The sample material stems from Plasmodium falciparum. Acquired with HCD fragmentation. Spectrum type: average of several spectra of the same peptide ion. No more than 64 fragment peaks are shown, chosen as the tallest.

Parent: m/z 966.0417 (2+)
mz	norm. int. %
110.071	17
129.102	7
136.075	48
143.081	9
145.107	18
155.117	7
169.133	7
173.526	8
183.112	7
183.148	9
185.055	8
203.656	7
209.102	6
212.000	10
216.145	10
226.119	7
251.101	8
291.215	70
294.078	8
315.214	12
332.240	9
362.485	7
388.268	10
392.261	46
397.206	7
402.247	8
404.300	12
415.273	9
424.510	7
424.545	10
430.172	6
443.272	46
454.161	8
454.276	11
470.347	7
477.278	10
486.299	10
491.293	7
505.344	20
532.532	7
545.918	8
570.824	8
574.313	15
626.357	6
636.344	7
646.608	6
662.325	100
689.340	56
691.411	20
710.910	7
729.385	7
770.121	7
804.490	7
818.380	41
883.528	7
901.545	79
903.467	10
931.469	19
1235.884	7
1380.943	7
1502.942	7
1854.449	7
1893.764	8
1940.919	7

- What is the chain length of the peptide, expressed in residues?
  Residue count: 15.

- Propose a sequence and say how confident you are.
  (+144.10)-AVQMDELVPLGELTK(+144.10)
Estimated probability: 99%
Other possibilities: none found

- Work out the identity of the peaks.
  {"291.215": "y1 +K(+144.10)", "392.261": "y2 +T", "505.344": "y3 +L", "691.411": "y5 +GE", "804.490": "y6 +L", "901.545": "y7 +P", "216.145": "b1 +(+144.10)-A", "315.214": "b2 +V", "443.272": "b3 +Q", "574.313": "b4 +M", "689.340": "b5 +D", "818.380": "b6 +E", "931.469": "b7 +L", "883.528": "y7-H2O", "415.273": "a3", "903.467": "a7", "397.206": "PLGE internal", "145.107": "cleaved tag"}

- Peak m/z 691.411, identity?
  At m/z 691.411 the ion is y5, which denotes the last 5 residues (GELTK), charge 1+.

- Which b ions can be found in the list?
  b1, b2, b3, b4, b5, b6 and b7.

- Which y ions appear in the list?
  y1, y2, y3, y5, y6 and y7.